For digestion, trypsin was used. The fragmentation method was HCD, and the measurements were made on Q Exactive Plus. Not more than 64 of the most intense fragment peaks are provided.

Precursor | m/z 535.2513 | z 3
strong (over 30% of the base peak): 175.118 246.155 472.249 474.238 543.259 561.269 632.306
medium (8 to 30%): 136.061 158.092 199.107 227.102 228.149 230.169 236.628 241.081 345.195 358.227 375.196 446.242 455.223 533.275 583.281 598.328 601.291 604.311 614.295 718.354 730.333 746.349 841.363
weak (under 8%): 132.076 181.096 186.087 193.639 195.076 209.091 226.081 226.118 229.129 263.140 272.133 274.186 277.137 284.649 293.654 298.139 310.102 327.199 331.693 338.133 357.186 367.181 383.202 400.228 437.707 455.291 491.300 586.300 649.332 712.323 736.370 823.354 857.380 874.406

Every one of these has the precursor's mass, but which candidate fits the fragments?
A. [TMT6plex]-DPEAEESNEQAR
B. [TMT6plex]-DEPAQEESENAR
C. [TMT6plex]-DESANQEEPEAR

Choice C, [TMT6plex]-DESANQEEPEAR.

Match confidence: 99%
Annotation: 472.249: y4, 561.269: b3, 246.155: y2, 632.306: b4, 175.118: y1, 474.238: b2, 543.259: b3-H2O, 746.349: b5, 601.291: y5, 730.333: y6, 604.311: a4, 345.195: b1, 533.275: a3, 583.281: y5-H2O, 227.102: internal EP, 236.628: y4²⁺, 230.169: cleaved tag, 614.295: b4-H2O, 446.242: a2, 455.223: y4-NH3, 375.196: y3, 158.092: y1-NH3, 199.107: internal EP-CO, 718.354: a5, 841.363: y7-NH3, 712.323: y6-H2O, 857.380: b6-NH3, 229.129: y2-NH3, 209.091: internal EP-H2O, 874.406: b6, 186.087: internal AN, 298.139: internal PEA, 357.186: y3-H2O